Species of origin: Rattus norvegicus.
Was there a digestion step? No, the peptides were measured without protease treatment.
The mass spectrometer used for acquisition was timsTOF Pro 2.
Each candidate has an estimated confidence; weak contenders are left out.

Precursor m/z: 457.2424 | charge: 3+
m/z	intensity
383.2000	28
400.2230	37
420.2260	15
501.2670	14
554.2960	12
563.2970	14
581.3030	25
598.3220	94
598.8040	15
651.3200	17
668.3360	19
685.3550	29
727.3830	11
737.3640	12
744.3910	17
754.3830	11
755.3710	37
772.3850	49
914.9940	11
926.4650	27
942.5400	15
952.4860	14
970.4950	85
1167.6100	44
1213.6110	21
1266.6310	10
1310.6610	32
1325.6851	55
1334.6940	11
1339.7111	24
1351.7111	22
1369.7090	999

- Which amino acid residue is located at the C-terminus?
  Arginine, written R.

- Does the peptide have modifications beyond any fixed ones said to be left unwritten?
  No.

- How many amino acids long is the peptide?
  The peptide has 12 residues.

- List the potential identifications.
  RRSPTSSPTPQR - 99%

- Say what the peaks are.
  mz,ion
400.2230,y(3)
501.2670,y(4)
1213.6110,y(11)
598.3220,b(5)
685.3550,b(6)
772.3850,b(7)
970.4950,b(9)
598.8040,y(11)-NH3^2+
383.2000,b(3)-NH3
581.3030,b(5)-NH3
668.3360,b(6)-NH3
754.3830,b(7)-H2O
755.3710,b(7)-NH3
952.4860,b(9)-H2O
744.3910,a(7)
1369.7090,p